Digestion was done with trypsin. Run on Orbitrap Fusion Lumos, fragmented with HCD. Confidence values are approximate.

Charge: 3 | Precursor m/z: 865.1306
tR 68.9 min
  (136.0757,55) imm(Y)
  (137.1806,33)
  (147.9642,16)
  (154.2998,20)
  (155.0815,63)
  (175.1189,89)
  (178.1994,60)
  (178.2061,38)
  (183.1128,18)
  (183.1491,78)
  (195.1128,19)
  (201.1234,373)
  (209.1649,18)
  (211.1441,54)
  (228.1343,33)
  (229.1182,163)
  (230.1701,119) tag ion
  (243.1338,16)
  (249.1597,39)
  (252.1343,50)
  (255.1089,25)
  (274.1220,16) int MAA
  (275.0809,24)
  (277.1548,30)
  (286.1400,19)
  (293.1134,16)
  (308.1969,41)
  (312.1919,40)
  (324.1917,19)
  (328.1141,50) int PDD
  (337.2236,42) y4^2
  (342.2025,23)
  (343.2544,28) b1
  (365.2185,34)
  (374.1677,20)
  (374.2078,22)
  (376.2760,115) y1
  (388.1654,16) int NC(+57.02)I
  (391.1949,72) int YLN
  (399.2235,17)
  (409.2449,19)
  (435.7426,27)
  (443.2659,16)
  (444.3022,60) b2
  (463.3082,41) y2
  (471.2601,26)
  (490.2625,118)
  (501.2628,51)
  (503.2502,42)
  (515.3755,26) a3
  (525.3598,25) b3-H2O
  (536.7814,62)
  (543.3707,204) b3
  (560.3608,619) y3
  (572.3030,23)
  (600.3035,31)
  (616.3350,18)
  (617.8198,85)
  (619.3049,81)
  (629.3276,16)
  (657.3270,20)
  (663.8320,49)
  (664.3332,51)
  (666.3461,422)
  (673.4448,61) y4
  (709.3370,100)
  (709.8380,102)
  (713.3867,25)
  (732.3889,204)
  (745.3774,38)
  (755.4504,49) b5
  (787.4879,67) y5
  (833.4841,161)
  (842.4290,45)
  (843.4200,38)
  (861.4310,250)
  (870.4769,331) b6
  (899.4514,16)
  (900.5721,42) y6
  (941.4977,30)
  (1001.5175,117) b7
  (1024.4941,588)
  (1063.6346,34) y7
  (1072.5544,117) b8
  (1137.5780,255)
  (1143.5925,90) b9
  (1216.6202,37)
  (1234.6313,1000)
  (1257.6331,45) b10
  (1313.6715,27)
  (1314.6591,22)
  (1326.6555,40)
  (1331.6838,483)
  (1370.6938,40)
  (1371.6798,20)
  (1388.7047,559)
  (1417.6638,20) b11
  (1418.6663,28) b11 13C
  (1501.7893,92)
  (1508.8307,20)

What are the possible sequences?
- (+229.16)-LTVPDDMAANC(+57.02)IYLNIPSK(+229.16) (99%)